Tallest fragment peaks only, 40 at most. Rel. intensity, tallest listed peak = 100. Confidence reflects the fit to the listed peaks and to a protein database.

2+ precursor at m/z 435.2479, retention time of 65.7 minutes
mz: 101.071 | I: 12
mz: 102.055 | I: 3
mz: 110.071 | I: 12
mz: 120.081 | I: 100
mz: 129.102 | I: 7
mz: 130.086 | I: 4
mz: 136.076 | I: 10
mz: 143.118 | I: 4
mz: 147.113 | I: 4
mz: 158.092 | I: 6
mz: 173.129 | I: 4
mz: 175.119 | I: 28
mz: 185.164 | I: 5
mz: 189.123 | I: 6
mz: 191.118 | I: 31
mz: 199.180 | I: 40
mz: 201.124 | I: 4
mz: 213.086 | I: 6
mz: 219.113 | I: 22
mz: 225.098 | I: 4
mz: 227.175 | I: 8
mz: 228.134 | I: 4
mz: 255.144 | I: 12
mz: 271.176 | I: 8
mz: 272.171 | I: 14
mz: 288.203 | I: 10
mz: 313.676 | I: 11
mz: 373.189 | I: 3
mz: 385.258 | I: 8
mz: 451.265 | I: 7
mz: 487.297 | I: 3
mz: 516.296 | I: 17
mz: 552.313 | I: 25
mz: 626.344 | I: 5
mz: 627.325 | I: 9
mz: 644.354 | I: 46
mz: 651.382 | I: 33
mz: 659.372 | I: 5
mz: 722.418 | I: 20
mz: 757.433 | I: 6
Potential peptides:
- FAVTYLR	very high, 99%
Modified residues: none
Precursor error: +0.6 ppm
Intensity explained: 55%
Cleavages seen: 6 of 6
Organism: Cupriavidus metallidurans
Neutral mass: 868.481 Da
Peak labels:
120.081,immonium F
136.076,immonium Y
158.092,y1-NH3
173.129,int. VT-CO
175.119,y1
191.118,a2
201.124,int. VT
219.113,b2
271.176,y2-NH3
288.203,y2
451.265,y3
552.313,y4
651.382,y5
722.418,y6
Another precursor seems to contribute: LIQMLPR (2+), giving b2 227.175, y2 272.171, y3 385.258, y4 516.296, y5 644.354, y6 757.433

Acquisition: The biological material was derived from Cupriavidus metallidurans CH34. Conditions of this sample: medium: Tris-buffered mineral salt medium with sodium gluconate. The protease here was trypsin. The peptide ions were fragmented by HCD; the mass spectrometer was Orbitrap Exploris 480.